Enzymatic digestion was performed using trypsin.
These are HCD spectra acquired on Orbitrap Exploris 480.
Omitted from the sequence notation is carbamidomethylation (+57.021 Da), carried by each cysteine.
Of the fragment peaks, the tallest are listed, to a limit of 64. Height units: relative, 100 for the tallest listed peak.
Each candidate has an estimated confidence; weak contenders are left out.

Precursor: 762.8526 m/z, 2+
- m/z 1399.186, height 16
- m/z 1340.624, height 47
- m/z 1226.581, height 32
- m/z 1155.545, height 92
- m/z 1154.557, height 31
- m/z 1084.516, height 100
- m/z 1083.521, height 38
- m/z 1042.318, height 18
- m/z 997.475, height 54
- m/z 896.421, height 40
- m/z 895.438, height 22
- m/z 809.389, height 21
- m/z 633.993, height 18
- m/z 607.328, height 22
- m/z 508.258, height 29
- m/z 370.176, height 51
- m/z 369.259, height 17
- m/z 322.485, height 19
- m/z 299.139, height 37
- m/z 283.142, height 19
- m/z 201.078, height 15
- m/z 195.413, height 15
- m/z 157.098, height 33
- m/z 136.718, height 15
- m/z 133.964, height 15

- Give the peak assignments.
  508.258 is y4, 607.328 is y5 +V, 809.389 is y7 +SN[Deamidated], 896.421 is y8 +S, 997.475 is y9 +T, 1084.516 is y10 +S, 1155.545 is y11 +A, 1226.581 is y12 +A, 1340.624 is y13 +N, 299.139 is b3 +SPN, 370.176 is b4 +A, 157.098 is a2, 283.142 is int(PNA)

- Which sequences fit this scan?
  SPNAASTSSN[Deamidated]VTMTR
Confidence: firm, 98%
Alternatives: -

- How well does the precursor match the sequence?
  The calculated m/z is 762.8516, so the error is +1.4 ppm.

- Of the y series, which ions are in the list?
  y4, y5, y7, y8, y9, y10, y11, y12 and y13.

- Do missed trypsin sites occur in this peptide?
  No missed cleavages.

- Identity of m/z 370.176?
  Ion: b4. m/z: 370.176. Corresponds to the first 4 residues (SPNA), charge 1+.